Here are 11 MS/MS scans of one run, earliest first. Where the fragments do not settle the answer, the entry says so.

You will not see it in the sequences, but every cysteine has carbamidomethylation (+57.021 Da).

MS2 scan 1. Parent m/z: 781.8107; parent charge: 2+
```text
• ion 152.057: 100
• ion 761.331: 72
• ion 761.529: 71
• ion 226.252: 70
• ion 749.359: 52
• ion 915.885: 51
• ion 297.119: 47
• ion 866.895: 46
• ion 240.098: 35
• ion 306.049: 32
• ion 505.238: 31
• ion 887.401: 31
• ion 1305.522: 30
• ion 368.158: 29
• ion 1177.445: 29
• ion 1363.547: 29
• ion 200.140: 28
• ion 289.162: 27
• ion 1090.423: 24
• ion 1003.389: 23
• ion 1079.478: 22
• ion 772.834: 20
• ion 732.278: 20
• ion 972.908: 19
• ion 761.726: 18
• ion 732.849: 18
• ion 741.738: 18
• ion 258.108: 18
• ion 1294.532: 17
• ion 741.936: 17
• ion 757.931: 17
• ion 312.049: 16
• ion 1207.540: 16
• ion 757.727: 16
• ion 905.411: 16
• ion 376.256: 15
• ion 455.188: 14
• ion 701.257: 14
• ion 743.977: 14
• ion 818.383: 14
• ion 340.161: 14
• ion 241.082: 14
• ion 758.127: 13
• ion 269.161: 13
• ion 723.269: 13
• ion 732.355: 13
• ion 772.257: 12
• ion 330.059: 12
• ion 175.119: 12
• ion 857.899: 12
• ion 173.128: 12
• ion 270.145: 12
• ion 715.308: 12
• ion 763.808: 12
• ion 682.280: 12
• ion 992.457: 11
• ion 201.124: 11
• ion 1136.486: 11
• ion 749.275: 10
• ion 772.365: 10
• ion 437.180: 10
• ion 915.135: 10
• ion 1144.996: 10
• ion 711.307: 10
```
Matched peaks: 749.36 [y6] | 297.12 [b3-H2O] | 240.10 [b2-H2O] | 505.24 [y4] | 1305.52 [y12] | 368.16 [b4-H2O] | 1177.45 [y10] | 289.16 [y2] | 1090.42 [y9] | 1003.39 [y8] | 1079.48 [y10-H3PO4] | 258.11 [b2] | 1207.54 [y12-H3PO4] | 905.41 [y8-H3PO4] | 455.19 [b5-H2O] | 818.38 [y7-H3PO4] | 241.08 [b2-NH3] | 175.12 [y1]
Best candidate: EQGASSSS[+79.9663]PFSENR
Probability: 95%
Formula: C59H92N19O29P; Protein: Protein ENHANCED DISEASE RESISTANCE 4 (EDR4, Q9FHK4); Order not fixed by the main ion series: E1-Q2, G3-A4, S7-S8, P9-F10, S11-E12

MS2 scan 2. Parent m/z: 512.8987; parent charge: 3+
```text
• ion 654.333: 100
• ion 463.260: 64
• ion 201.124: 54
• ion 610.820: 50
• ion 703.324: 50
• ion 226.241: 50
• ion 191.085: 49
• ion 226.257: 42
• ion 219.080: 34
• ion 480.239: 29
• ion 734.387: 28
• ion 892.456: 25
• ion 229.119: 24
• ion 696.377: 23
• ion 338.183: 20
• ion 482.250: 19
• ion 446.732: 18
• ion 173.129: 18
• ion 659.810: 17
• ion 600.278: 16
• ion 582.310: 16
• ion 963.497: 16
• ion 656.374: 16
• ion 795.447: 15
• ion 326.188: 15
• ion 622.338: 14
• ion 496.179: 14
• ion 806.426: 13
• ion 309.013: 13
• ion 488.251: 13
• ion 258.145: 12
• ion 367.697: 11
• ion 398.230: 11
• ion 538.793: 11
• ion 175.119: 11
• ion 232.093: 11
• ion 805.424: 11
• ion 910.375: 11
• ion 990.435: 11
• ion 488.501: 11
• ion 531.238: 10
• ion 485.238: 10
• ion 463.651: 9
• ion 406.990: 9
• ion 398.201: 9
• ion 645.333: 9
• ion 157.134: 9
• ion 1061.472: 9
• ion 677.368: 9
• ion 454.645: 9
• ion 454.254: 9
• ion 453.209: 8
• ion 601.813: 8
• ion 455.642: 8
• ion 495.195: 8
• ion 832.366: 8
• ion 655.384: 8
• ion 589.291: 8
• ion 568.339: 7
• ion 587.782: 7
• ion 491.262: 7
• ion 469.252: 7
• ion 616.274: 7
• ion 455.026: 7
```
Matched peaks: 654.33 [y14-H3PO4 2+] | 201.12 [internal SL] | 610.82 [y13-H3PO4 2+] | 703.32 [y14 2+] | 191.09 [a2] | 219.08 [b2] | 480.24 [p-H3PO4 3+] | 734.39 [y7-H3PO4] | 892.46 [y9-H3PO4] | 482.25 [y10-H3PO4 2+] | 446.73 [y9-H3PO4 2+] | 173.13 [internal SL-CO] | 659.81 [y13 2+] | 582.31 [y12-H3PO4 2+] | 963.50 [y10-H3PO4] | 258.15 [internal GSL] | 367.70 [y7-H3PO4 2+] | 538.79 [y11-H3PO4 2+] | 232.09 [internal SGS] | 805.42 [y8-H3PO4] | 990.44 [y9] | 531.24 [y10 2+] | 1061.47 [y10] | 677.37 [y6-H3PO4] | 832.37 [y7] | 587.78 [y11 2+] | 491.26 [y4-H3PO4] | 616.27 [b7-H2O]
Best candidate: MSGSLASAGSVS[+79.9663]M[+15.9949]KK
Probability: 70%
Close rivals: MSGSLASAGS[+79.9663]VSM[+15.9949]KK (30%)

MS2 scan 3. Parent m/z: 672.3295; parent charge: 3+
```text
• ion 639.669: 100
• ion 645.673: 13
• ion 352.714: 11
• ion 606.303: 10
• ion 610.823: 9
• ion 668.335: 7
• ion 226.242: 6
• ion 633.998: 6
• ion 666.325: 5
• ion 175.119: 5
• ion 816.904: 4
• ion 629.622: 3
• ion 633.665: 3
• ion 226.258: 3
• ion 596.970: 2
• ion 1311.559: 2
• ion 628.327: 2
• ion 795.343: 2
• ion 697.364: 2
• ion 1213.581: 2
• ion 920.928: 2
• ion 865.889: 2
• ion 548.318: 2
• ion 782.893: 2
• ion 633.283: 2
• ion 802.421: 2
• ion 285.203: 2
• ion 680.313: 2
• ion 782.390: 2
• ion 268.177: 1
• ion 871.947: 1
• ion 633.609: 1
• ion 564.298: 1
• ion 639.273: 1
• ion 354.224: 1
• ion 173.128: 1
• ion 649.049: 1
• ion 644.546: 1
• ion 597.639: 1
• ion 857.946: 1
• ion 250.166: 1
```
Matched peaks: 639.67 [p-H3PO4 3+] | 352.71 [y5 2+] | 610.82 [y11 2+] | 668.34 [y12 2+] | 666.33 [p-H2O 3+] | 175.12 [y1] | 816.90 [y15-H3PO4 2+] | 1311.56 [b12] | 795.34 [b6] | 697.36 [b6-H3PO4] | 1213.58 [b12-H3PO4] | 920.93 [b16 2+] | 865.89 [y15 2+] | 548.32 [y4] | 782.89 [y14 2+ M+1] | 802.42 [y6-NH3] | 285.20 [b2] | 680.31 [b5] | 782.39 [y14 2+] | 268.18 [b2-NH3] | 871.95 [b16-H3PO4 2+] | 354.22 [b3-H3PO4]
Best candidate: KRS[+79.9663]LDDGGSTVDRPYLR
Probability: 90%
Formula: C81H136N27O31P; Order not fixed by the main ion series: K1-R2, L4-D5, G7-D12, P14-L16

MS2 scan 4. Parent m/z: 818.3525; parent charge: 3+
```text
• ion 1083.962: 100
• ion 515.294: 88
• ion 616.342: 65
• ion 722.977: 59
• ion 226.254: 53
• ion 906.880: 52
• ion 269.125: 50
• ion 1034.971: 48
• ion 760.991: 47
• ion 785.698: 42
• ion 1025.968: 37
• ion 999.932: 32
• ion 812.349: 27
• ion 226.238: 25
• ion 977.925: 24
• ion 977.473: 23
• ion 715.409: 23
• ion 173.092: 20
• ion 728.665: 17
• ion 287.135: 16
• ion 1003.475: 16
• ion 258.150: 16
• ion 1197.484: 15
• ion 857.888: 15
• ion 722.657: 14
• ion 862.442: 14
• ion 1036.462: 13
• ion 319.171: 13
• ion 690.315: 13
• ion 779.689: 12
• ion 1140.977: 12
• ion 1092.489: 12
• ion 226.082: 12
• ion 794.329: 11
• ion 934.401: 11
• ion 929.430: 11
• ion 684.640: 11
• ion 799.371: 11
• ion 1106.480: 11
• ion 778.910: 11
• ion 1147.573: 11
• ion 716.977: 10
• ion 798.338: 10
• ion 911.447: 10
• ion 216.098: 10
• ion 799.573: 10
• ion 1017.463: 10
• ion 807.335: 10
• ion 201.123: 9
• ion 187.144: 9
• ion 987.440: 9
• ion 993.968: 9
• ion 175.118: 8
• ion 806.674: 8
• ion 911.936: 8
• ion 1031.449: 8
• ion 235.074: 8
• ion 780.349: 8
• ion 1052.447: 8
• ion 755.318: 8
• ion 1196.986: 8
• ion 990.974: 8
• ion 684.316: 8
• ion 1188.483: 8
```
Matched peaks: 1083.96 [y21 2+] | 515.29 [y5] | 616.34 [y6] | 722.98 [y21 3+] | 269.13 [b3-H2O] | 1034.97 [y21-H3PO4 2+] | 760.99 [y22 3+] | 785.70 [p-H3PO4 3+] | 812.35 [p-H2O 3+] | 977.93 [y19 2+] | 977.47 [y9] | 715.41 [y7] | 173.09 [b2] | 287.14 [b3] | 258.15 [y5 2+] | 862.44 [y8] | 319.17 [y3] | 1140.98 [y22 2+] | 934.40 [y18 2+] | 1147.57 [y11] | 216.10 [internal TN] | 201.12 [internal VT] | 175.12 [y1]
Best candidate: ATNPDSNGSS[+79.9663]HGTGLDM[+15.9949]VTPVSGR
Probability: 40%
Close rivals: ATNPDSNGS[+79.9663]SHGTGLDM[+15.9949]VTPVSGR (25%); ATNPDSNGSSHGT[+79.9663]GLDM[+15.9949]VTPVSGR (25%); ATNPDS[+79.9663]NGSSHGTGLDM[+15.9949]VTPVSGR (5%)

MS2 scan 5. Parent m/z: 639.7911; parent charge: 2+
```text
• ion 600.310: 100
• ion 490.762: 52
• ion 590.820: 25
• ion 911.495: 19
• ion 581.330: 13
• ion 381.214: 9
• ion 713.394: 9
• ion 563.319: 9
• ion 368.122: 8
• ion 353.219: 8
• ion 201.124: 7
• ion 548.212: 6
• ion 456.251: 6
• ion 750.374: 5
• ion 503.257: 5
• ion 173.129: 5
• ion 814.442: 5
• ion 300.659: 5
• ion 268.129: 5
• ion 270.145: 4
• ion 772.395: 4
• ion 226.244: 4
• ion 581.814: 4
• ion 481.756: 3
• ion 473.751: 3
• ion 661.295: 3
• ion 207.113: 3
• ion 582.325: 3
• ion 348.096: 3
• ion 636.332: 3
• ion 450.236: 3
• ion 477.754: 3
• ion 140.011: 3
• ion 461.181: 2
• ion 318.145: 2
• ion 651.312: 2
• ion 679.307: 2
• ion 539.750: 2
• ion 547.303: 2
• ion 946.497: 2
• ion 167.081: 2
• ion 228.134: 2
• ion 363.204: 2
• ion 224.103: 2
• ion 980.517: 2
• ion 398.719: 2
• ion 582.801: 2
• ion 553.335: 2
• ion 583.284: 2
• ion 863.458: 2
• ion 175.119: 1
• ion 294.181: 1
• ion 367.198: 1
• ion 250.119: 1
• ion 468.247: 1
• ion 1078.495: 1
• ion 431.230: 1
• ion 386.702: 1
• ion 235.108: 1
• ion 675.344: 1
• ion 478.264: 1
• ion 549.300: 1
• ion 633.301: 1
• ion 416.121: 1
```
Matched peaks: 750.37 [y7] | 473.75 [y9-H3PO4 2+] | 207.11 [a2] | 636.33 [y6] | 318.15 [b3-H3PO4] | 946.50 [y9-H3PO4] | 863.46 [y8] | 175.12 [y1] | 431.23 [b4-H3PO4] | 235.11 [b2] | 478.26 [y4] | 549.30 [y5] | 416.12 [b3]
Best candidate: SFT[+79.9663]LNSATTTR
Probability: 90%
Formula: C50H84N15O22P; Order not fixed by the main ion series: S1-F2

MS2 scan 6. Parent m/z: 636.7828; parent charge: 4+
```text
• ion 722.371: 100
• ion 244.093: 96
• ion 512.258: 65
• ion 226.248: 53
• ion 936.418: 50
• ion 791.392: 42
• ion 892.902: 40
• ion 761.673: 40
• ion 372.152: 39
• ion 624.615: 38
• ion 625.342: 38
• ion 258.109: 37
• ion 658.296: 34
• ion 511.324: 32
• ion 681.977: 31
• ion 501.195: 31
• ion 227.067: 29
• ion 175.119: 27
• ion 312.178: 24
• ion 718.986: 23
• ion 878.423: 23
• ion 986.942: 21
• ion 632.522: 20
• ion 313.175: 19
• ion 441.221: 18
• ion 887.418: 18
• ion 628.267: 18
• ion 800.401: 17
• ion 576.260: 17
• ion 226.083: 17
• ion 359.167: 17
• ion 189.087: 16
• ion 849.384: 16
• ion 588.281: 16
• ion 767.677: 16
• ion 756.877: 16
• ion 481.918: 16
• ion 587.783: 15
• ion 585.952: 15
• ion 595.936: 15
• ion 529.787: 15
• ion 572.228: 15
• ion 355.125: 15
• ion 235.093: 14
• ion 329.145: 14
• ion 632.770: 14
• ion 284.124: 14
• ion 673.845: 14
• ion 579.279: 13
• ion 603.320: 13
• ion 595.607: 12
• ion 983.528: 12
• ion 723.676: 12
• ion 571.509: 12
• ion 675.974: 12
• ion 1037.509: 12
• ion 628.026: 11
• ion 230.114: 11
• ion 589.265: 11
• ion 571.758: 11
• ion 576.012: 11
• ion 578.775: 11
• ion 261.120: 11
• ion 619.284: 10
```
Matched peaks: 722.37 [y13 2+] | 244.09 [b2] | 512.26 [y4] | 936.42 [y17 2+] | 892.90 [y16 2+] | 372.15 [b3] | 624.62 [y17 3+] | 625.34 [y5] | 258.11 [internal QE] | 658.30 [y18 3+] | 681.98 [y19 3+] | 501.20 [b4] | 227.07 [b2-NH3] | 175.12 [y1] | 312.18 [y2] | 986.94 [y18 2+] | 632.52 [p-NH3 4+] | 313.18 [y5 2+] | 441.22 [y3] | 800.40 [y15-H3PO4 2+] | 576.26 [y21 4+ M+1] | 226.08 [b2-H2O] | 189.09 [internal TS] | 849.38 [y15 2+] | 767.68 [y21 3+] | 756.88 [y14-H3PO4 2+] | 481.92 [y13 3+] | 595.94 [y16 3+ M+1] | 572.23 [b5] | 355.13 [b3-NH3] | 329.15 [internal QEA] | 632.77 [p-NH3 4+ M+1] | 673.85 [y12 2+] | 595.61 [y16 3+] | 983.53 [y9] | 230.11 [internal QE-CO] | 576.01 [y21 4+] | 619.28 [internal PPHEAS]
Best candidate: DQQEATSSSS[+79.9663]PPHEASSLLAEHR
Probability: 95%
Formula: C100H159N32O44P; Order not fixed by the main ion series: D1-Q2, S9-S10, P12-E14, A15-L18

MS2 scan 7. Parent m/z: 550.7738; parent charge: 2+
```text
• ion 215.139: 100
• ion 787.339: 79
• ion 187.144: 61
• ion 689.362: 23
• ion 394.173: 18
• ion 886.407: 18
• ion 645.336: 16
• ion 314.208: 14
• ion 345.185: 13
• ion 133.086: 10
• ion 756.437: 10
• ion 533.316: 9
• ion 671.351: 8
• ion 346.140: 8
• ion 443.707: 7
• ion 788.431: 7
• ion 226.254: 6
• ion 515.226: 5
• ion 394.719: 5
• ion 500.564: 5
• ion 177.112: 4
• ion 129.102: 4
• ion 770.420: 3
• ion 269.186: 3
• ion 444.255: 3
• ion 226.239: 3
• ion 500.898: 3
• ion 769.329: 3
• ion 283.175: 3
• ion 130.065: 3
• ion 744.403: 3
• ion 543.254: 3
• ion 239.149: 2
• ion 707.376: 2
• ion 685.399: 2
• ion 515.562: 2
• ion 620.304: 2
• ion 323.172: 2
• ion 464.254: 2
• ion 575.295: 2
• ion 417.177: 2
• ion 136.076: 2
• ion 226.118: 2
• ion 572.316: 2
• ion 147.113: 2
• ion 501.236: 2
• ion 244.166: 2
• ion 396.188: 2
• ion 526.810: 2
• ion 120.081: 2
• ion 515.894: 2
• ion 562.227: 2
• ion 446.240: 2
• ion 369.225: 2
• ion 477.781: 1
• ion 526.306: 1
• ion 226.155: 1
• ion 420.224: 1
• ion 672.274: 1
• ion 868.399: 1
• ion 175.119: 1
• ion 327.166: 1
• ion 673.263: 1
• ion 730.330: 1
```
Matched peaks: 215.14 [b2] | 787.34 [y6] | 187.14 [a2] | 689.36 [y6-H3PO4] | 394.17 [y6 2+] | 886.41 [y7] | 314.21 [b3] | 345.19 [y6-H3PO4 2+] | 443.71 [y7 2+] | 788.43 [y7-H3PO4] | 394.72 [y7-H3PO4 2+] | 129.10 [y1-H2O] | 769.33 [y6-H2O] | 464.25 [y4-H3PO4] | 226.12 [internal PQ] | 147.11 [y1] | 120.08 [imm(F)] | 562.23 [y4] | 672.27 [y5-H2O] | 868.40 [y7-H2O] | 327.17 [internal PQT] | 673.26 [y5-NH3]
Best candidate: TLVPQTS[+79.9663]FK
Probability: 70%
Close rivals: TLVPQT[+79.9663]SFK (25%)

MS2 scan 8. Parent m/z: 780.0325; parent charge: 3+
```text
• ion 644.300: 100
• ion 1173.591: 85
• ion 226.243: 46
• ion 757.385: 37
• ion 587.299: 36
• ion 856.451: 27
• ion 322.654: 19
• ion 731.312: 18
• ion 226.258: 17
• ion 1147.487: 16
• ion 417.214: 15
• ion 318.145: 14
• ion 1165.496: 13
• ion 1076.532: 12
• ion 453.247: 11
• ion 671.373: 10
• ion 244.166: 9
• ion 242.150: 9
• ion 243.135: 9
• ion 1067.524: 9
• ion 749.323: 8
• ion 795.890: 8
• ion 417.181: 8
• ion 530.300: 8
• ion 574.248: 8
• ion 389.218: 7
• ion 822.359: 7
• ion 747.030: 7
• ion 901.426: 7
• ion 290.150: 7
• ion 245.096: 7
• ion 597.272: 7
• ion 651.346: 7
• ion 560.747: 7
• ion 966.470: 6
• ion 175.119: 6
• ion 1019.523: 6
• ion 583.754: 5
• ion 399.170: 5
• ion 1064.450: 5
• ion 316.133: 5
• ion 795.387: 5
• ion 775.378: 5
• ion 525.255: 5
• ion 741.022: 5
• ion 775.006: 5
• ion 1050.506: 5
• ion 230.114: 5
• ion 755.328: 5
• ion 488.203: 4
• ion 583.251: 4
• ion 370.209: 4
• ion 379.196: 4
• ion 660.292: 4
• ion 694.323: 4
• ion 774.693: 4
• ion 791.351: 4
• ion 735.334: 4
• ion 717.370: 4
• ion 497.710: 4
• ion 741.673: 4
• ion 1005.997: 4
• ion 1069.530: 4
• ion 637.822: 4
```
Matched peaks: 644.30 [y5] | 1173.59 [y10] | 757.39 [y6] | 587.30 [y10 2+] | 856.45 [y7] | 322.65 [y5 2+] | 731.31 [b6-H2O] | 1147.49 [b10-H2O] | 417.21 [internal PGYV] | 318.15 [internal PGY] | 1165.50 [b10] | 1076.53 [y9] | 453.25 [b4-H3PO4] | 242.15 [b2] | 1067.52 [b10-H3PO4] | 749.32 [b6] | 795.89 [y14 2+ M+1] | 417.18 [internal TPM[+15.9949]A] | 530.30 [internal PGYVI] | 245.10 [internal PM[+15.9949]] | 651.35 [b6-H3PO4] | 966.47 [b9-H3PO4] | 175.12 [y1] | 1019.52 [y8] | 1064.45 [b9] | 316.13 [internal PM[+15.9949]A] | 795.39 [y14 2+] | 370.21 [b3] | 379.20 [y6 2+] | 637.82 [y11 2+]
Best candidate: LQQT[+79.9663]PTPM[+15.9949]ATPGYVIPEENR
Probability: 90%
Close rivals: LQQTPT[+79.9663]PM[+15.9949]ATPGYVIPEENR (10%)
Formula: C98H157N26O36PS; Order not fixed by the main ion series: L1-Q2, T4-T6, P7-A9, P16-N19

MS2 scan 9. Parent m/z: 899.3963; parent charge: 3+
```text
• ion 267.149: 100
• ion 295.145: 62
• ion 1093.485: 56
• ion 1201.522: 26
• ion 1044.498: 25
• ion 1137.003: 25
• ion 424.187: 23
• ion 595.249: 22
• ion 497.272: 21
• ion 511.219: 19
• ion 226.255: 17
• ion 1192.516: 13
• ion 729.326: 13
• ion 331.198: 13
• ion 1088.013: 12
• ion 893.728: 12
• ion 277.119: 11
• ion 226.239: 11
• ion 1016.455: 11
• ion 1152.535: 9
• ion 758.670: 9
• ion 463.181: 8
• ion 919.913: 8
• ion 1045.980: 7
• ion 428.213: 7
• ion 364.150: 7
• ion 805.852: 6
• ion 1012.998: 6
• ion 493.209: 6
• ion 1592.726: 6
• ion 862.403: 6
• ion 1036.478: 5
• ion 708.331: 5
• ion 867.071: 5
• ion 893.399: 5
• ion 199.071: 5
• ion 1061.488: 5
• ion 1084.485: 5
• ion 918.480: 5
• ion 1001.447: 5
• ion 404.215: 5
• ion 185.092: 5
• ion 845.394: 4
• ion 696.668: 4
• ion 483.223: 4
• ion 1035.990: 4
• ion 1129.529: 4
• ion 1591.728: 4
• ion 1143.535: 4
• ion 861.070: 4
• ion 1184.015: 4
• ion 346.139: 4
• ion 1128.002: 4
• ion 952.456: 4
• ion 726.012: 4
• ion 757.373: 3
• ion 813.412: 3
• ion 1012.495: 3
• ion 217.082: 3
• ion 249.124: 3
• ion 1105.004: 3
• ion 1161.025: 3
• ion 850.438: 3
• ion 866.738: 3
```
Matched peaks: 267.15 [a2] | 295.15 [b2] | 1093.49 [y19 2+] | 1201.52 [y21 2+] | 1044.50 [y19-H3PO4 2+] | 1137.00 [y20 2+] | 424.19 [b3] | 595.25 [y5] | 497.27 [y5-H3PO4] | 511.22 [b4] | 1192.52 [y21-H2O 2+] | 331.20 [y3] | 1088.01 [y20-H3PO4 2+] | 893.73 [p-NH3 3+] | 277.12 [internal FE] | 1016.46 [y9] | 1152.54 [y21-H3PO4 2+] | 463.18 [internal PSYD] | 919.91 [y16 2+] | 364.15 [internal FES] | 805.85 [y14 2+] | 493.21 [b4-H2O] | 862.40 [y15 2+] | 708.33 [y6] | 867.07 [p-H3PO4 3+ M+1] | 893.40 [p-H2O 3+] | 199.07 [internal ES-H2O] | 1061.49 [y19-CH4SO 2+] | 1084.49 [y19-H2O 2+] | 918.48 [y9-H3PO4] | 1001.45 [y17 2+] | 185.09 [internal SP] | 845.39 [y7] | 483.22 [a4] | 1129.53 [y10] | 346.14 [internal FES-H2O] | 1128.00 [y20-H2O 2+] | 952.46 [y17-H3PO4 2+] | 813.41 [y15-H3PO4 2+] | 217.08 [internal ES] | 249.12 [internal FE-CO] | 1105.00 [y20-CH4SO 2+] | 866.74 [p-H3PO4 3+]
Best candidate: FFESPSYDLGNM[+15.9949]YLGNHLPS[+79.9663]PSK
Probability: 98%
Formula: C119H171N28O40PS; Order not fixed by the main ion series: P5-S6, G10-Y13, G15-N16, P19-S20, P21-K23

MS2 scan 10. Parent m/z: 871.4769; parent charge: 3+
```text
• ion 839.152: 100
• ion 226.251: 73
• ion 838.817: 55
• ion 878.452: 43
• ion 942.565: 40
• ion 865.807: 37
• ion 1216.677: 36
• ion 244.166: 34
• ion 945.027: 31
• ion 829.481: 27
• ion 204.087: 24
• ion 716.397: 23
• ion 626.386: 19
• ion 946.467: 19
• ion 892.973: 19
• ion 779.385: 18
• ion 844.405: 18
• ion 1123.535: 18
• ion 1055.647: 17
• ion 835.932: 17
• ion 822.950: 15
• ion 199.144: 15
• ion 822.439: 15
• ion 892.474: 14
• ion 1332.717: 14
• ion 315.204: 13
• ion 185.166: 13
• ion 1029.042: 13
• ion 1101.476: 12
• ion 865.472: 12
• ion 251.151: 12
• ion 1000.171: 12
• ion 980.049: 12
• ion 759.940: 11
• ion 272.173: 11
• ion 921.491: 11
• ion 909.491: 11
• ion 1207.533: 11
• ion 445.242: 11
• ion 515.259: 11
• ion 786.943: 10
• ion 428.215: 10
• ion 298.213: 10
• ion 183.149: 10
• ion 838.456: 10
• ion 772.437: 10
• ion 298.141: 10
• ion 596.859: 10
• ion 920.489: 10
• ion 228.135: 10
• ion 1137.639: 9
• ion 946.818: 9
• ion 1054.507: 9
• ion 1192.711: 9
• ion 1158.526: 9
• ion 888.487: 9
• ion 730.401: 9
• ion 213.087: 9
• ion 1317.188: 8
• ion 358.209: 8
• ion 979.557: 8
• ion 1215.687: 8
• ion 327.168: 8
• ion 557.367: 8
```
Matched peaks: 839.15 [p-H3PO4 3+ M+1] | 838.82 [p-H3PO4 3+] | 942.57 [y9] | 865.81 [p-NH3 3+] | 244.17 [y2] | 945.03 [y18 2+] | 829.48 [y8] | 716.40 [y7] | 626.39 [b6-H3PO4] | 892.97 [b16 2+ M+1] | 779.39 [b14 2+] | 1055.65 [y10] | 835.93 [b15 2+] | 892.47 [b16 2+] | 865.47 [p-H2O 3+] | 251.15 [internal HL] | 759.94 [y14 2+] | 921.49 [b8 M+1] | 445.24 [y4] | 786.94 [b15-H3PO4 2+] | 428.22 [y4-NH3] | 838.46 [y16-NH3 2+] | 596.86 [y11 2+] | 920.49 [b8] | 1192.71 [y11] | 730.40 [b14-H3PO4 2+] | 358.21 [y3] | 327.17 [internal PTQ] | 557.37 [b5]
Best candidate: KLTTLS[+79.9663]PVSSPTQHLLISAISNPK
Probability: 98%
Formula: C113H195N30O38P; Order not fixed by the main ion series: K1-L5, P7-V8, P11-Q13, S18-I20, P23-K24

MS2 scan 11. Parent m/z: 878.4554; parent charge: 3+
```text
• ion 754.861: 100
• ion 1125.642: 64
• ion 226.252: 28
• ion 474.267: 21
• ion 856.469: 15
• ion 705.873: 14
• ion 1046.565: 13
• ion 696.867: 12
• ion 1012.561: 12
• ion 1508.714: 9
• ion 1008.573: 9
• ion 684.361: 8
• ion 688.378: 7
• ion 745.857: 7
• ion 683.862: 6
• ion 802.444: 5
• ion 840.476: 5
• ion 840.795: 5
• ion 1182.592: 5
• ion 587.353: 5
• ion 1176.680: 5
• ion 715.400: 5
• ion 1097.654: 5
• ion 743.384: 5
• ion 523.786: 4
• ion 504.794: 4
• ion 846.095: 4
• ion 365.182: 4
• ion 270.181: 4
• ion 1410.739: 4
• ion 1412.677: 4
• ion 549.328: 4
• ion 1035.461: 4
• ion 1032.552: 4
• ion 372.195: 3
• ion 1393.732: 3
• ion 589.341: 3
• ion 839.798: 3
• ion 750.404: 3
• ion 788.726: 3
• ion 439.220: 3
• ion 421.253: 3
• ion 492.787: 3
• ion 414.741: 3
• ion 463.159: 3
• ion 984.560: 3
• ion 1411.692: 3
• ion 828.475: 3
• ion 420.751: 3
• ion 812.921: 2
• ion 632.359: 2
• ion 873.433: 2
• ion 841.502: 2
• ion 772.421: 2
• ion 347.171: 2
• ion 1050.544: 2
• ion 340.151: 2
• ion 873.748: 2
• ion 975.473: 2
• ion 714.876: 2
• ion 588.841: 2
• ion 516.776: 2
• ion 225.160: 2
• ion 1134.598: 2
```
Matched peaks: 754.86 [y13 2+] | 1125.64 [b11] | 474.27 [y4] | 705.87 [y13-H3PO4 2+] | 1046.57 [y9] | 1012.56 [b10] | 1508.71 [y13] | 688.38 [b7] | 745.86 [y13-H2O 2+] | 802.44 [y7] | 1182.59 [y21 2+] | 587.35 [y5] | 1097.65 [a11] | 523.79 [y9 2+] | 270.18 [b3] | 1410.74 [y13-H3PO4] | 788.73 [y21 3+] | 463.16 [internal PPTS[+79.9663]] | 984.56 [a10]
Best candidate: IGVPPSHPNLIPPTS[+79.9663]PFSQIPTTR
Probability: 80%
Close rivals: IGVPPSHPNLIPPT[+79.9663]SPFSQIPTTR (5%)

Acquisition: The specimen is from Arabidopsis thaliana. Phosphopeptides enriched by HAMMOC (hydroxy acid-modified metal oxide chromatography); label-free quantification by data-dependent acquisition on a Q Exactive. Sample conditions: strain: Col-0; genotype: wild type; material: shoot; treatment: abscisic acid (ABA); dose: 50 µM; time: 90 min; extract: phosphopeptide enrichment (HAMMOC). The digestion used trypsin. Mass spectrometer Q Exactive, fragmentation HCD.